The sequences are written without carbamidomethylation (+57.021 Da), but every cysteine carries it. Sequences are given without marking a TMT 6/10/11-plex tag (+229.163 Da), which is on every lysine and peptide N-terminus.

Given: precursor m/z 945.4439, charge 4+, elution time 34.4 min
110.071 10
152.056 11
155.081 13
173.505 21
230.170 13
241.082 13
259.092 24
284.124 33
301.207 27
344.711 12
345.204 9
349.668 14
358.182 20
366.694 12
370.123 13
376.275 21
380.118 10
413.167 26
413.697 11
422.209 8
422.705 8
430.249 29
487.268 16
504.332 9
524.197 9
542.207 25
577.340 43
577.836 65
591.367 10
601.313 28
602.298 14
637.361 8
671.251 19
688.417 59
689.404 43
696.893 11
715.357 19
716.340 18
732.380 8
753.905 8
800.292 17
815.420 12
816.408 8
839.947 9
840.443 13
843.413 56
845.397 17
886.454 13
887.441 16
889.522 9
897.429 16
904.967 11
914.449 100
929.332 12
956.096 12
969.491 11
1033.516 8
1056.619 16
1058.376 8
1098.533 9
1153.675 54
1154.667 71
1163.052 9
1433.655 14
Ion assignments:
110.071	immonium H
155.081	int(PG)
230.170	intact tag
241.082	int(EE-H2O)
259.092	int(EE)
284.124	int(PGE)
301.207	b1
344.711	y4^2
376.275	y1
413.167	int(PGEE)
430.249	b2
487.268	b3
504.332	y2
542.207	int(PGEEE)
577.340	y9^2
591.367	y3
601.313	b4
637.361	y10-NH3^2
671.251	int(PGEEEE)
688.417	y4
715.357	b5
753.905	y12^2
815.420	a6
839.947	y14^2
840.443	y14^2+i
843.413	b6
886.454	a7
897.429	b7-NH3
914.449	b7
1033.516	y17^2
1056.619	y8
1153.675	y9
Rank 1: AEGNNQAPGEEEEEEEEATN(+0.98)THPPASLPSQK, good, 90%
Elemental formula: C151[13C]8H246N40[15N]2O64; Theoretical neutral mass: 3777.7495 Da; Precursor error: -0.8 ppm; Protein match: Chromogranin-A (CHGA, P10645); Position in protein: 163-193; Observed mass: 3777.746 Da; Residues the ladder does not order: P8-E14, A18-T19, N20-H22, P24-L27

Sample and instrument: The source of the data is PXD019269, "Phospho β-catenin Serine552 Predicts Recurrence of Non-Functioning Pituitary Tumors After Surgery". Species of origin: Homo sapiens. SDS lysis of frozen tumour tissue, pooling per subgroup, trypsin digestion, TMT 4-plex labelling, basic pH RP fractionation into 12 fractions, TiO2 phosphopeptide enrichment; nanoLC-MS/MS on Orbitrap Fusion/Velos, HCD, data-dependent. Sample details: material: pituitary tumour tissue; clinical group: non-functioning pituitary tumour; extract: TiO2 phosphopeptide enrichment; tmt channels: non-invasive/non-recurrent (126), invasive (127, 129), recurrent (130); fraction: bRPLC fraction 4. The digestion used trypsin. Tandem mass spectra were obtained by HCD.